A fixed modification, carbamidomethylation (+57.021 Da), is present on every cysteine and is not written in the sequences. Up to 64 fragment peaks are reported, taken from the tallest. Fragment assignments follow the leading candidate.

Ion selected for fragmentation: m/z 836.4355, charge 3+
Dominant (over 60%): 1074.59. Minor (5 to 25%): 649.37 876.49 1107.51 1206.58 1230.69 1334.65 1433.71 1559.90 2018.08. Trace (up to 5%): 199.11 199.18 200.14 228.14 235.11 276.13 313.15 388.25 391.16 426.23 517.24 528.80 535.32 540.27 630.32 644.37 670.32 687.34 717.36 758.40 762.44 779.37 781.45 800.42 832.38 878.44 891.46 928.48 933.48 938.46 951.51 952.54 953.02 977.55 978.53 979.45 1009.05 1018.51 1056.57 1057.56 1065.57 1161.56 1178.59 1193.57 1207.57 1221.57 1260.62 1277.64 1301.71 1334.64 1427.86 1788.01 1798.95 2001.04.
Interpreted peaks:
y_3+ 388.25
y_4+ 535.32
y_5+ 649.37
y_6+ 762.44
y_7+ 876.49
y_8+ 977.55
y_9+ 1074.59
y_11+ 1230.69
y_12+ 1301.71
b_4+ 517.24
b_5+ 630.32
b_6+ 717.36
b_7+ 832.38
b_8+ 979.45
b_9+ 1107.51
b_10+ 1206.58
b_11+ 1277.64
b_12+ 1334.64
b_13+ 1433.71
y_9-H2O+ 1056.57
y_9-NH3+ 1057.56
y_9-H2O++ 528.80
a_10+ 1178.59
internal-PT 199.11
internal-QV-CO 200.14
internal-QV 228.14
internal-FQ 276.13
internal-PTN 313.15
internal-N(deam)FQ 391.16
internal-PTNI 426.23
internal-PTNINF 687.34
Call: LKDCLSN(deam)FQVAGVPTNINFLQK
Est. probability: 0.98
Modifications: deamidation on N7
Elemental formula: C112H179N29O34S
Monoisotopic mass: 2506.2890 Da
Mass error: -1.7 ppm
Explained intensity: 68%
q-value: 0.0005
Measured neutral mass: 2506.285 Da

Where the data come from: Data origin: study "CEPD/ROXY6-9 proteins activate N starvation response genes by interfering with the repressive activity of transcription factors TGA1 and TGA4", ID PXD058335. This sample is of Arabidopsis thaliana origin. The proteins underwent trypsin digestion. The experiment used Q Exactive HF as its mass spectrometer. Processing: isotope clusters collapsed and converted to charge 1; other peaks left as measured.